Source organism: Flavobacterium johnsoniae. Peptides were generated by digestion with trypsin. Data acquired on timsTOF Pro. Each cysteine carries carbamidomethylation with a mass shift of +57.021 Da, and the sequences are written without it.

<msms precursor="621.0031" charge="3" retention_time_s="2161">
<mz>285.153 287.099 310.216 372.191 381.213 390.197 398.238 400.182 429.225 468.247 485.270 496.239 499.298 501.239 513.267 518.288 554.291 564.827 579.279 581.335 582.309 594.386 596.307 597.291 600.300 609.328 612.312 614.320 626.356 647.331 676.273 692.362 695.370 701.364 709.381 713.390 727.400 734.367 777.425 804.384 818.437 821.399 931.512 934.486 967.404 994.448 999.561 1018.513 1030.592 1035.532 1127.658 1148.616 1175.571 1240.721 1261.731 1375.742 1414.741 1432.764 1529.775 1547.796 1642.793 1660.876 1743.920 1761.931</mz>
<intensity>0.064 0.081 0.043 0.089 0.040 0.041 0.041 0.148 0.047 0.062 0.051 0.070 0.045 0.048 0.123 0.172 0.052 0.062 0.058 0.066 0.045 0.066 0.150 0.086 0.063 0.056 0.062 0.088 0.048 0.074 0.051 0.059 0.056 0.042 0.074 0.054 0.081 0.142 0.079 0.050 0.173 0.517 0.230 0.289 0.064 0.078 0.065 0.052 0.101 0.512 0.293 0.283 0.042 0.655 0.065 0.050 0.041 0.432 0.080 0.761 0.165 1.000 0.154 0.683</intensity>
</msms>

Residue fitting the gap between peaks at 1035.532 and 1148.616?
Gap of 113.084 observed, consistent with residue mass 113.084 for leucine or isoleucine (L/I).

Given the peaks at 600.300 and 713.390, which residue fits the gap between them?
Peak-to-peak difference 113.090; matches leucine or isoleucine (L/I), residue mass 113.084.

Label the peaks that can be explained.
390.197 = y3 +ENK, 518.288 = y4 +K, 647.331 = y5 +E, 734.367 = y6 +S, 821.399 = y7 +S, 934.486 = y8 +I, 1035.532 = y9 +T, 1148.616 = y10 +L, 1375.742 = y12 +NL, 1432.764 = y13 +G, 1547.796 = y14 +D, 1660.876 = y15 +L, 1761.931 = y16 +T, 600.300 = b6, 713.390 = b7 +L, 372.191 = y3-H2O, 1018.513 = y9-NH3, 1414.741 = y13-H2O, 1529.775 = y14-H2O, 1743.920 = y16-H2O, 468.247 = b5-H2O, 695.370 = b7-H2O, 727.400 = b14-H2O 2+, 287.099 = internal-DGN, 398.238 = internal-GNLL, 400.182 = internal-LDGN

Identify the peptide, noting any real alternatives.
VTLDGNLLTISSEKENK, 99%

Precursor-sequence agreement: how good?
The calculated m/z comes out at 621.0020, for an error of +1.9 ppm.

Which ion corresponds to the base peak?
The peak at m/z 1660.876 comes from y15, that is, the last 15 residues (LDGNLLTISSEKENK), charge 1+.

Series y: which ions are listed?
y3, y4, y5, y6, y7, y8, y9, y10, y12, y13, y14, y15 and y16.